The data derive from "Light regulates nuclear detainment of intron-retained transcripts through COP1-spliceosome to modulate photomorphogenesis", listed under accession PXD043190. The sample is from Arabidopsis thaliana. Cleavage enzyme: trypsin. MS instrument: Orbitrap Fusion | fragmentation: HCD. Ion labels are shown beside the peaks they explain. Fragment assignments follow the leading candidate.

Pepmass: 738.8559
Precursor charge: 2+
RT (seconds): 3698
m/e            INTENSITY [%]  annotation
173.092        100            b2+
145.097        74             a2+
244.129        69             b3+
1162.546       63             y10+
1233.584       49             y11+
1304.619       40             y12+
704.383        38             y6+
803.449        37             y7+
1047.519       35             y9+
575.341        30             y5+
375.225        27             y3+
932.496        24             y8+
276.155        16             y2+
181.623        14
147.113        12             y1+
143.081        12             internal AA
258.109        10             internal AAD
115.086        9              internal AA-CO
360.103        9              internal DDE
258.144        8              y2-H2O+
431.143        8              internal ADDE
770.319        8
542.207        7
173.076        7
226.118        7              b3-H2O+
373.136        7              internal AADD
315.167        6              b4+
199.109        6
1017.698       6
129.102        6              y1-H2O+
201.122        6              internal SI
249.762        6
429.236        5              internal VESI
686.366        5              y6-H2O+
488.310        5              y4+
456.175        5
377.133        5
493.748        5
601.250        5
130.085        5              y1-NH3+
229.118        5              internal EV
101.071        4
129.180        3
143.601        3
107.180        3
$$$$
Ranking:
- TAAADDEVESIVEK	confident
Modified residues: none
Molecular formula: C61H101N15O27
Theoretical neutral mass: 1475.6991 Da
Precursor mass error: -1.3 ppm
Intensity explained: 89%
Neutral mass: 1475.697 Da
Peptide ends: one end was not made by the enzyme